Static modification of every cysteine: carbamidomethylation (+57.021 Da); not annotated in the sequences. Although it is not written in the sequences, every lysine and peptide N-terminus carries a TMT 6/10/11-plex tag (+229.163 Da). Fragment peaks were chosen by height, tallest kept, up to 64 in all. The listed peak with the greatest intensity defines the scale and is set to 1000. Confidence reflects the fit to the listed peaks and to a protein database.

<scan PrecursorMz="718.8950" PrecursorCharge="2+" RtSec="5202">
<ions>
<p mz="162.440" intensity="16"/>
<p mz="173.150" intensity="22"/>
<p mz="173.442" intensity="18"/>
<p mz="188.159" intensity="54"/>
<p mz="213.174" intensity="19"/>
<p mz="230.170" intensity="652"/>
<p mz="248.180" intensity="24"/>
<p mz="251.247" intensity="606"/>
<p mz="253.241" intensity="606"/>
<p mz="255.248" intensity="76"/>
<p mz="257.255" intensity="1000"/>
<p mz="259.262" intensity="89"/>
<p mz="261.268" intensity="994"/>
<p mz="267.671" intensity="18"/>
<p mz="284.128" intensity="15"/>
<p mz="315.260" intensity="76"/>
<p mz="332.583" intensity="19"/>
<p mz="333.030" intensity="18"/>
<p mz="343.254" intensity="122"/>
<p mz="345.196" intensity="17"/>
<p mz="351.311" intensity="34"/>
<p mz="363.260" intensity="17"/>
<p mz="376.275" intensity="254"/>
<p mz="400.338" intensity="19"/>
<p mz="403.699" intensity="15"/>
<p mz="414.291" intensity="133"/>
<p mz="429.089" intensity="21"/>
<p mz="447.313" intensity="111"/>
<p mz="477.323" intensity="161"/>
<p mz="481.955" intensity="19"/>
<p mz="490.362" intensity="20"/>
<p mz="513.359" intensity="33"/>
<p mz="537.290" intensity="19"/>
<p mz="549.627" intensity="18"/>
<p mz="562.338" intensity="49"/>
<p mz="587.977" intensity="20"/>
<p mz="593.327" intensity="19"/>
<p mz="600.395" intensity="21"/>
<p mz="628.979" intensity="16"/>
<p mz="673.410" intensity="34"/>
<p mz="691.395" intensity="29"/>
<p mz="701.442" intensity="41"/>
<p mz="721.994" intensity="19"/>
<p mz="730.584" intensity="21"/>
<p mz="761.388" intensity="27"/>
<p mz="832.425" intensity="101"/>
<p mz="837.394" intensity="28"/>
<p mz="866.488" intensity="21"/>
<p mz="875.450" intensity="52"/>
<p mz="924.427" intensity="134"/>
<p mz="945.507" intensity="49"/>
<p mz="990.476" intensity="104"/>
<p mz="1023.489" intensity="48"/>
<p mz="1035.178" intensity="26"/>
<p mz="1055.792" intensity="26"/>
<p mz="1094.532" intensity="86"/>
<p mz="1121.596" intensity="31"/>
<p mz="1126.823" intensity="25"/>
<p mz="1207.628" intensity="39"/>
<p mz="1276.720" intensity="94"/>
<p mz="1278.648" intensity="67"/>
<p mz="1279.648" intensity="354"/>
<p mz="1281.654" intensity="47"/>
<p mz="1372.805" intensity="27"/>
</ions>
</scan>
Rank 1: LAVSCDDAK 99%
Modifications: only the fixed ones; Share of listed intensity explained: 27%; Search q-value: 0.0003; From protein: Coronin (MGAL_10B069453, A0A8B6CM73); Location: 602-610; Organism: Mytilus galloprovincialis
Peak labels:
m/z 230.170: cleaved tag
m/z 315.260: a(1)+
m/z 343.254: b(1)+
m/z 376.275: y(1)+
m/z 414.291: b(2)+
m/z 447.313: y(2)+
m/z 513.359: b(3)+
m/z 562.338: y(3)+
m/z 600.395: b(4)+
m/z 837.394: y(5)+
m/z 875.450: b(6)+
m/z 924.427: y(6)+
m/z 990.476: b(7)+
m/z 1023.489: y(7)+
m/z 1094.532: y(8)+

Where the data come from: Sample from Mytilus galloprovincialis. The sample: run type: fraction series; material: gills; mixed conditions: control, solvent control (acetone) and TDCPP 10 µg/L at 7 and 28 days; extract: high pH reversed-phase peptide fraction; fraction: fraction 4. The proteins underwent trypsin digestion. Data acquired on LTQ Orbitrap Elite.